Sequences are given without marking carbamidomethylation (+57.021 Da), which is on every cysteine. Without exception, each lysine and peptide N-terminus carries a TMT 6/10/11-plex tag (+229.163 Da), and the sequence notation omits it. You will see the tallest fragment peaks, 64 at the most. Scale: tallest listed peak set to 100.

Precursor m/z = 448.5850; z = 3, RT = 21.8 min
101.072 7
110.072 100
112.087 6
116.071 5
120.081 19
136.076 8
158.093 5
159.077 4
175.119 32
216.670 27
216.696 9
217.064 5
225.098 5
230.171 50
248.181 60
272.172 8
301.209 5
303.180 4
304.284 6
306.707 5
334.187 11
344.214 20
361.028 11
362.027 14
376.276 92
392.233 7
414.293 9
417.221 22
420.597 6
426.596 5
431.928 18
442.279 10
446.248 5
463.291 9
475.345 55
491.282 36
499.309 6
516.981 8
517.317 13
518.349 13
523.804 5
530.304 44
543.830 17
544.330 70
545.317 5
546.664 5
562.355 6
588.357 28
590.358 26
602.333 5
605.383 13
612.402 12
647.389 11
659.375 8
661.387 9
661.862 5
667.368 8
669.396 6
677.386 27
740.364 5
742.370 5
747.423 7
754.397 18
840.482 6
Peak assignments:
175.119 → y1
303.180 → y2
417.221 → y3
530.304 → y4
667.368 → y5
334.187 → y5^2+
754.397 → y6
344.214 → b1
491.282 → b2
590.358 → b3
677.386 → b4
158.093 → y1-17
659.375 → b4-18
463.291 → a2
562.355 → a3
101.072 → immonium Q
110.072 → immonium H
112.087 → immonium R-17
120.081 → immonium F
230.171 → tag ion
Rank 1: NFVSHLNQR
Conf.: 0.99
PTMs: only the fixed ones | Molecular formula: C56[13C]4H95N18[15N]O16 | Monoisotopic mass: 1342.7309 Da | Backbone bonds with an ion: 8 of 8 | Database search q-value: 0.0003
Likely also present: LSSAM[Oxidation]SAAK/3 at m/z 447.26, with y1 376.276, b3 517.317, y3 518.349, b4 588.357, y4 605.383

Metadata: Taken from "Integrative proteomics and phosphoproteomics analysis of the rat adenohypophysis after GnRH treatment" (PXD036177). The biological source of the sample is Rattus norvegicus. Conditions of this sample: material: adenohypophysis; multiplexed conditions: negative control and GnRH (gonadorelin) treated. The protease used was trypsin. Instrument and fragmentation method: Q Exactive HF, HCD.